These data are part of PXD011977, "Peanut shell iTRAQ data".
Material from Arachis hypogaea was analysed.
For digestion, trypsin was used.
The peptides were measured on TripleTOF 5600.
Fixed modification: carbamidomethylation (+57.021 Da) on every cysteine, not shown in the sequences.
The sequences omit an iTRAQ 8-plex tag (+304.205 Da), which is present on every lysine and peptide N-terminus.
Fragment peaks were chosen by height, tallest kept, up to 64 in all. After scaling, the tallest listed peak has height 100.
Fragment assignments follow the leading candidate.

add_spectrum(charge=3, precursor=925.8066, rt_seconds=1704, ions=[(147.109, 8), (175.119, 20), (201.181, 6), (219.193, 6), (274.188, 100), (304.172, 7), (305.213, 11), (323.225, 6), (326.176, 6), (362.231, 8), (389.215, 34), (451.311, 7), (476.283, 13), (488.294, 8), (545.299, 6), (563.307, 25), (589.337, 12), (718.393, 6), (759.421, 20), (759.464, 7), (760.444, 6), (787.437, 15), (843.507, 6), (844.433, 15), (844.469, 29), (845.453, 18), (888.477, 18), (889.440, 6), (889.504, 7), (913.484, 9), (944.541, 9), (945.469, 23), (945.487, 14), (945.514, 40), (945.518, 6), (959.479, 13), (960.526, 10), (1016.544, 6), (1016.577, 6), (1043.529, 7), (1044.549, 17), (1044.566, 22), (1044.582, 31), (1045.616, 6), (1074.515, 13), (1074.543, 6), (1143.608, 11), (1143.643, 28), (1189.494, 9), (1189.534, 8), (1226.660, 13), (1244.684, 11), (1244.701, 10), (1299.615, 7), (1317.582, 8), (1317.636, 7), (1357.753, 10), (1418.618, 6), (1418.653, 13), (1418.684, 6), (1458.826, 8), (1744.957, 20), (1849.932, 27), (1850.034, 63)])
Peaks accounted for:
175.119 y1
274.188 y2
305.213 cleaved tag
362.231 b1
389.215 y3
476.283 b2
545.299 b3-H2O
563.307 b3
589.337 y5
759.421 b5
787.437 y7
844.469 y8
888.477 b6
945.487 b7
959.479 y9
1016.577 a8
1044.566 b8
1074.515 y10
1143.643 b9
1189.534 y11
1226.660 b10-H2O
1244.684 b10
1317.582 y12
1357.753 b11
1418.653 y13
1458.826 b12
Best candidate: GNSPVEGVVTLTQDDN(deam)GPTTVN(deam)VR, probability 0.98
Error: +3.7 ppm; Matched intensity: 51%; Bond coverage: 20 of 23; Protein: Superoxide dismutase [Cu-Zn] (Ahy_A03g016970, A0A445E4U2); Position in protein: 64-87; Observed mass: 2774.398 Da